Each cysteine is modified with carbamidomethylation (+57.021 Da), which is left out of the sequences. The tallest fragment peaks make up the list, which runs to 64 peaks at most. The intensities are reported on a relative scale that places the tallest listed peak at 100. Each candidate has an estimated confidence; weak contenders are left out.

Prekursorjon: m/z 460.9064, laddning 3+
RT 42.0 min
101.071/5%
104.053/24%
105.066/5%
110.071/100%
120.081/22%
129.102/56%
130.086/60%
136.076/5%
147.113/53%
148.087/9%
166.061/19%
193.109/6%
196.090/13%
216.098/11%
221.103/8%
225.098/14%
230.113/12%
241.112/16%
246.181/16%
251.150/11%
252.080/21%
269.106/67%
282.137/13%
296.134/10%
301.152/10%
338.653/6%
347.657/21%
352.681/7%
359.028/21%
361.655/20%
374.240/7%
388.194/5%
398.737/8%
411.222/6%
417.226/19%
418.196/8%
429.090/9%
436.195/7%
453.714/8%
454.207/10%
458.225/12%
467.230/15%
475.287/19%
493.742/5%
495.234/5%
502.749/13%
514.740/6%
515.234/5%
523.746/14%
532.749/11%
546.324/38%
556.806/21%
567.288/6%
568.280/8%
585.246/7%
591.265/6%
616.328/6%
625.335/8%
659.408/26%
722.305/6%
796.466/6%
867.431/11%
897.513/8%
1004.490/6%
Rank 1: MHSQTHLATGAVK
ID confidence: 99%
Elemental formula: C58H97N19O18S | Precursor mass error: -0.4 ppm | Protein: IQ domain-containing protein N (IQCN, Q9H0B3) | Taxon: Homo sapiens | Residues the ladder does not order: S3-Q4
What each peak is:
mz,ion
147.11,y(1)+
246.18,y(2)+
374.24,y(4)+
475.29,y(5)+
546.32,y(6)+
659.41,y(7)+
796.47,y(8)+
398.74,y(8)++
897.51,y(9)+
556.81,y(11)++
625.34,y(12)++
417.23,y(12)+++
269.11,b(2)+
585.25,b(5)+
722.31,b(6)+
361.66,b(6)++
418.20,b(7)++
453.71,b(8)++
532.75,b(10)++
129.10,y(1)-H2O+
130.09,y(1)-NH3+
616.33,y(12)-H2O++
495.23,b(9)-H2O++
523.75,b(10)-H2O++
241.11,a(2)+
216.10,internal-SQ
225.10,internal-HS
230.11,internal-QT
251.15,internal-HL
301.15,internal-ATGA
454.21,internal-HSQT
101.07,imm Q
104.05,imm M
110.07,imm H

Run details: This one is from Homo sapiens. Conditions of this sample: material: ejaculated spermatozoa. Peptides were generated by digestion with trypsin. Fragmentation by HCD.